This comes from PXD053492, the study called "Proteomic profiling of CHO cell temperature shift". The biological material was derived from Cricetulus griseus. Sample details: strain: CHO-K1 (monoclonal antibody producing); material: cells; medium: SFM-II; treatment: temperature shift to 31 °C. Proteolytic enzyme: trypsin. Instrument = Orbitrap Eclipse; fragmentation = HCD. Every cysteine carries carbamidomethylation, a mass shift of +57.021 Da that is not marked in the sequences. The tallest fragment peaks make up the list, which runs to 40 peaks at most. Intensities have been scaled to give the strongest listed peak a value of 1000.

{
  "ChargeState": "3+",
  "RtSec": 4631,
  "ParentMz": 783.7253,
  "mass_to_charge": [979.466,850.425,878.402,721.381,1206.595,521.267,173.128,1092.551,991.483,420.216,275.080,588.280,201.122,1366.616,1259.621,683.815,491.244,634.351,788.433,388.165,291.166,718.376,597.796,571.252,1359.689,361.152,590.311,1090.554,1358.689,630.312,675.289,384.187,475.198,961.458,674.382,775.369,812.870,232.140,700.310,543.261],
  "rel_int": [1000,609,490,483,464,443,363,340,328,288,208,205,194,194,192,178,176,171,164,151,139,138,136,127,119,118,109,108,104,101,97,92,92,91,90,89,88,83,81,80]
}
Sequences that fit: {"KTFPTVNPSTGEVICQVAEGSK": "90%"}
Mods: only the fixed ones
Theoretical neutral mass: 2348.1682 Da
Precursor mass error: -6.0 ppm
Explained intensity: 28%
Labelled peaks:
y3 291.166
internal-CQV 388.165
y5 491.244
y6 590.311
b12++ 630.312
b6 674.382
y7 718.376
b7 788.433
y8 878.402
y9 991.483
y10 1090.554
b12 1259.621
b13 1358.689
b13 iso1 1359.689
Probable second peptide in the scan: SLCNLEESITSTGR (2+, m/z 783.87): b2 201.122, y2 232.140, b3 361.152, y4 420.216, b4 475.198, y5 521.267, b5 588.280, y6 634.351, y7 721.381, y8 850.425, y9 979.466, y10 1092.551, y11 1206.595, y12 1366.616